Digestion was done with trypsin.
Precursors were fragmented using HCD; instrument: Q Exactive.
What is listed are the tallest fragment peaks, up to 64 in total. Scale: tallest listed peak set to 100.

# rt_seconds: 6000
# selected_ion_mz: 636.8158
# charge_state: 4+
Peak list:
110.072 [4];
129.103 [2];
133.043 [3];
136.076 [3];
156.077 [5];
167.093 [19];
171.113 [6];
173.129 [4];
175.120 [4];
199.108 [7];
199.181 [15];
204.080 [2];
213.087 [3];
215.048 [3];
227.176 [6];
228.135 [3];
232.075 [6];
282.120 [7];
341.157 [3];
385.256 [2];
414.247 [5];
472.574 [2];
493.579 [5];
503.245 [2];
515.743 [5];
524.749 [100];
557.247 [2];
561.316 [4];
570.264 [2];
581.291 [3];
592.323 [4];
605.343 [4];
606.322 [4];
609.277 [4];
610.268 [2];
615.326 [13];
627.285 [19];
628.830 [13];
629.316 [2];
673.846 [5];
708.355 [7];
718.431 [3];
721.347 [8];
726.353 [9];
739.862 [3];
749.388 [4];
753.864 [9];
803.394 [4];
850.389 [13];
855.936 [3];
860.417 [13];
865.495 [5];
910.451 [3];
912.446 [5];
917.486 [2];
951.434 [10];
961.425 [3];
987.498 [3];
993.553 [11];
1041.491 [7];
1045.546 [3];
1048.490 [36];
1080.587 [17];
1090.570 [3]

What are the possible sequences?
1. TPLSAAAHTHPVYC[+57.0215]VNVVGTQNAH (confident)

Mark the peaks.
mz,ion
110.072,imm(H)
133.043,imm(C(cam))
136.076,imm(Y)
156.077,y1
171.113,a2
199.108,b2
341.157,y3
570.264,y5
592.323,b12^2+
609.277,y6-18
627.285,y6
673.846,b13^2+
726.353,y7
749.388,b8
753.864,b14^2+
803.394,b15^2+
860.417,b16^2+
987.498,b10

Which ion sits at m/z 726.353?
The identity of the m/z 726.353 peak is y7: the last 7 residues (VGTQNAH), charge 1+.

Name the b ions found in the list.
b2, b8, b10, b12, b13, b14, b15 and b16.